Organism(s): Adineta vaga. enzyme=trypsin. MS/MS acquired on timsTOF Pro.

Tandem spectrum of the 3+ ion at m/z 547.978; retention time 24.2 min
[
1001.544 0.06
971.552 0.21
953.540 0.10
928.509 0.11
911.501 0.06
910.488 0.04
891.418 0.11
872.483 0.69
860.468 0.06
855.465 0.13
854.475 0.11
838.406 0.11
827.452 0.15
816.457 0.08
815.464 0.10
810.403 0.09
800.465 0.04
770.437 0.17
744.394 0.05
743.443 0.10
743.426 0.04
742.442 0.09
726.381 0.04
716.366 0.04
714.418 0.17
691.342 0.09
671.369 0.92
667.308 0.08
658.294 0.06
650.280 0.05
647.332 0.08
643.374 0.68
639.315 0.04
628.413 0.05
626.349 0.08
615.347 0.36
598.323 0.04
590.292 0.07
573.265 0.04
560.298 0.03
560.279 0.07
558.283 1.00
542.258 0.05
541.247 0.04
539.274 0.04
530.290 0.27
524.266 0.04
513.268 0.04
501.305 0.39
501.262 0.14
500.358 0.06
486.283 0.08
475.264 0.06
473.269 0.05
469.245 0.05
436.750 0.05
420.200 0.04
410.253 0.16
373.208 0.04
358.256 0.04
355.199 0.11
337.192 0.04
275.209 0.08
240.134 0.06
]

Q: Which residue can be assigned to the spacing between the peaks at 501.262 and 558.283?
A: It works out to 57.021, which fits glycine (G) (residue mass 57.021).

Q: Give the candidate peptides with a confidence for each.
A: RLAC(cam)GIVGTVNPEKK [99%]

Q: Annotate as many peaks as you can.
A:
558.283 b5
671.369 b6
872.483 y8
643.374 a6
501.305 y4
615.347 y5
530.290 a5
971.552 y9
770.437 b7
714.418 y6
827.452 b8
501.262 b4
855.465 y8-NH3
854.475 y8-H2O
355.199 internal-PEK
928.509 b9
953.540 y9-H2O
815.464 y7
742.442 a7
275.209 y2
486.283 y9 2+
473.269 a4
469.245 internal-NPEK
436.750 y8 2+
598.323 y5-NH3
910.488 b9-H2O

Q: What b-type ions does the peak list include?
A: b4, b5, b6, b7, b8 and b9.